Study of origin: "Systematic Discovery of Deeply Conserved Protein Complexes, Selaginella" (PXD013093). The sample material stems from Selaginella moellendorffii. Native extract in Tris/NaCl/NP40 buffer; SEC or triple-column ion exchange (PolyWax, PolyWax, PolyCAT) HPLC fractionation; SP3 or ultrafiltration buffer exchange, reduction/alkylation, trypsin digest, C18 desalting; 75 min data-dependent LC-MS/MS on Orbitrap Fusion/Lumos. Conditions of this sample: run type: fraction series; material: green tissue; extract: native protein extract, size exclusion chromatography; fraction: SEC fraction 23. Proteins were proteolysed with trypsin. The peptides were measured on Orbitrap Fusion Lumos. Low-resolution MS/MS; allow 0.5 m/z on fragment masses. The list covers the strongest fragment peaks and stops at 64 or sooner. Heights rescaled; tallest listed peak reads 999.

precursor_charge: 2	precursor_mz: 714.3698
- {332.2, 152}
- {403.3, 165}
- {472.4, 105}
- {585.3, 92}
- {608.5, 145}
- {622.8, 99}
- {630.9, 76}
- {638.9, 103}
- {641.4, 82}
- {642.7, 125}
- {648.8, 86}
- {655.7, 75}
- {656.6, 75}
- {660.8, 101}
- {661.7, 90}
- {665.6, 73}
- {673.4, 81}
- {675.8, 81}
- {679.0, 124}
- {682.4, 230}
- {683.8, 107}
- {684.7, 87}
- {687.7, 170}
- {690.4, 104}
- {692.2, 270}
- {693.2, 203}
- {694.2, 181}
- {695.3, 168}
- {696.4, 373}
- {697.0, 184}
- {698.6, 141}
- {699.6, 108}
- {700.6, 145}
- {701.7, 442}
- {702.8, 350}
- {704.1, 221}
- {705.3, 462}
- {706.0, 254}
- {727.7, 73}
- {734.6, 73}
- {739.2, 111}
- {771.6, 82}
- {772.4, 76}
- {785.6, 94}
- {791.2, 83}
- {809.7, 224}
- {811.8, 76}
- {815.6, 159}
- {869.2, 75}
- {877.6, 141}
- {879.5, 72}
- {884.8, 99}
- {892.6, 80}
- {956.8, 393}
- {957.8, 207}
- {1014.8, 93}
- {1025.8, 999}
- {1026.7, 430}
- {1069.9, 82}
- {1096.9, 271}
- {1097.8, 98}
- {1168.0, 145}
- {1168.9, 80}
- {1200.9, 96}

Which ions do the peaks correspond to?
701.7 = y6; 815.6 = y7 +N; 1025.8 = y9 +PI; 1096.9 = y10 +A; 1168.0 = y11 +A; 332.2 = b3 +M(ox)LA; 403.3 = b4 +A; 727.7 = b7 +PIN; 472.4 = a5; 705.3 = precursor-H2O++; 1097.8 = y10 isotope; 1168.9 = y11 isotope

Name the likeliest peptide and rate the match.
M(ox)LAAPINPSDINR
P(correct): 99%

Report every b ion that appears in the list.
b3, b4 and b7.